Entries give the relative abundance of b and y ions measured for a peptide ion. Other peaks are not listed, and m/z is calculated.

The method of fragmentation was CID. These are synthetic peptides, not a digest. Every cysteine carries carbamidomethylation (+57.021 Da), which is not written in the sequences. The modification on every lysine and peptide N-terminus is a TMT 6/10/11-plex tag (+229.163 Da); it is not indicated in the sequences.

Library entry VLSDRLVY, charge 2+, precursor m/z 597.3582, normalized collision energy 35
182.0812: 2 = y(1)
281.1496: 3 = y(2)
329.2386: 23 = b(1)
400.7450: 66 = b(5)++
442.3227: 17 = b(2)
457.2870: 34 = b(6)++
506.8213: 100 = b(7)++
529.3547: 9 = b(3)
550.3348: 70 = y(4)
644.3817: 82 = b(4)
665.3617: 3 = y(5)
752.3937: 18 = y(6)
800.4828: 2 = b(5)
865.4778: 47 = y(7)
913.5668: 2 = b(6)
1012.6353: 2 = b(7)

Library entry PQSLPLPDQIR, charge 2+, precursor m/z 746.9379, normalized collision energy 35
288.2030: 2 = y(2)
314.6743: 1 = y(5)++
416.2616: 60 = y(3)
455.2816: 16 = b(2)
531.2885: 2 = y(4)
542.3136: 44 = b(3)
628.3413: 26 = y(5)
655.3976: 76 = b(4)
752.4504: 8 = b(5)
838.4781: 100 = y(7)
865.5345: 62 = b(6)
951.5622: 17 = y(8)
1038.5942: 17 = y(9)
1077.6141: 73 = b(8)
1166.6528: 3 = y(10)
1205.6727: 8 = b(9)
1318.7568: 12 = b(10)

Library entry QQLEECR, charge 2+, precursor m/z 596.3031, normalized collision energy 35
175.1190: 5 = y(1)
335.1496: 86 = y(2)
353.6631: 1 = y(5)++
358.2288: 24 = b(1)
417.6924: 3 = y(6)++
464.1922: 44 = y(3)
486.2874: 36 = b(2)
599.3714: 7 = b(3)
706.3188: 13 = y(5)
728.4140: 74 = b(4)
834.3774: 15 = y(6)
857.4566: 100 = b(5)
1017.4872: 18 = b(6)

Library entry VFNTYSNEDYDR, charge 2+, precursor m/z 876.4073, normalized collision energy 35
290.1459: 1 = y(2)
329.2386: 25 = b(1)
453.2092: 71 = y(3)
476.3070: 19 = b(2)
568.2361: 23 = y(4)
590.3500: 20 = b(3)
691.3976: 21 = b(4)
697.2787: 4 = y(5)
811.3217: 9 = y(6)
854.4610: 54 = b(5)
898.3537: 15 = y(7)
941.4930: 12 = b(6)
1055.5359: 10 = b(7)
1061.4170: 18 = y(8)
1162.4647: 18 = y(9)
1184.5785: 28 = b(8)
1276.5077: 24 = y(10)
1299.6055: 100 = b(9)
1423.5760: 64 = y(11)
1462.6688: 6 = b(10)
1577.6957: 59 = b(11)

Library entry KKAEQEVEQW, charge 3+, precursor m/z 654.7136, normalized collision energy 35
205.0972: 4 = y(1)
333.1557: 2 = y(2)
472.8466: 2 = b(2)++
508.3652: 2 = b(3)++
572.8865: 12 = b(4)++
636.9158: 6 = b(5)++
701.4371: 42 = b(6)++
750.9713: 40 = b(7)++
815.4926: 99 = b(8)++
879.5219: 100 = b(9)++

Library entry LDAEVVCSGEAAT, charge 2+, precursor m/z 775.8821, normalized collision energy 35
343.2543: 5 = b(1)
458.2812: 5 = b(2)
535.2358: 5 = y(6)
658.3609: 17 = b(4)
695.2665: 29 = y(7)
757.4293: 61 = b(5)
794.3349: 17 = y(8)
856.4977: 100 = b(6)
893.4033: 5 = y(9)
1016.5284: 34 = b(7)
1103.5604: 7 = b(8)
1289.6245: 17 = b(10)
1360.6616: 10 = b(11)

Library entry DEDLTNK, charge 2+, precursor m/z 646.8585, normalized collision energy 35
345.1971: 18 = b(1)
376.2757: 19 = y(1)
474.2397: 14 = b(2)
490.3187: 16 = y(2)
589.2667: 100 = b(3)
591.3663: 24 = y(3)
702.3508: 13 = b(4)
704.4504: 79 = y(4)
803.3984: 8 = b(5)
819.4774: 20 = y(5)
917.4413: 9 = b(6)
948.5200: 18 = y(6)

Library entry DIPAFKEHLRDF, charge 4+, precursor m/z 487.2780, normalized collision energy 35
229.7906: 22 = y(5)+++
344.1823: 22 = y(5)++
345.1971: 22 = b(1)
391.8908: 13 = y(7)+++
437.2143: 13 = y(3)
440.9136: 26 = y(8)+++
458.2812: 83 = b(2)
466.2711: 35 = b(8)+++
496.9435: 22 = y(10)+++
534.6382: 22 = y(11)+++
550.2984: 52 = y(4)
565.8524: 61 = b(6)++
587.3325: 78 = y(7)++
594.3419: 9 = b(11)+++
626.3711: 61 = b(4)
630.3737: 100 = b(7)++
660.8668: 74 = y(8)++
687.3573: 35 = y(5)
696.3853: 39 = y(9)++
744.9117: 17 = y(10)++
816.3999: 13 = y(6)

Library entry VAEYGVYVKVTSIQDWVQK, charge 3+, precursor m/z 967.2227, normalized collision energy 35
329.2386: 8 = b(1)
376.2757: 30 = y(1)
400.2757: 10 = b(2)
452.7581: 4 = y(5)++
504.3343: 14 = y(2)
516.7874: 1 = y(6)++
529.3184: 17 = b(3)
573.3295: 2 = y(7)++
603.4027: 13 = y(3)
616.8455: 1 = y(8)++
667.3693: 3 = y(9)++
692.3817: 10 = b(4)
716.9035: 2 = y(10)++
734.4342: 43 = b(9)++
749.4031: 10 = b(5)
783.9684: 33 = b(10)++
789.4821: 53 = y(4)
834.4922: 28 = b(11)++
848.4716: 18 = b(6)
878.0083: 29 = b(12)++
895.5325: 18 = y(11)++
904.5090: 17 = y(5)
934.5503: 98 = b(13)++
945.0667: 30 = y(12)++
998.5796: 15 = b(14)++
1011.5349: 15 = b(7)
1026.5984: 10 = y(13)++
1032.5675: 18 = y(6)
1056.0930: 100 = b(15)++
1076.1326: 5 = y(14)++
1104.6433: 16 = y(15)++
1110.6033: 12 = b(8)
1145.6516: 10 = y(7)
1149.1327: 12 = b(16)++
1186.1749: 17 = y(16)++
1198.6670: 15 = b(17)++
1232.6836: 13 = y(8)
1250.6963: 12 = y(17)++
1262.6963: 16 = b(18)++
1286.2148: 36 = y(18)++
1333.7313: 19 = y(9)
1432.7998: 9 = y(10)
1467.8612: 2 = b(9)
1566.9296: 3 = b(10)
1667.9773: 1 = b(11)
1790.0576: 1 = y(11)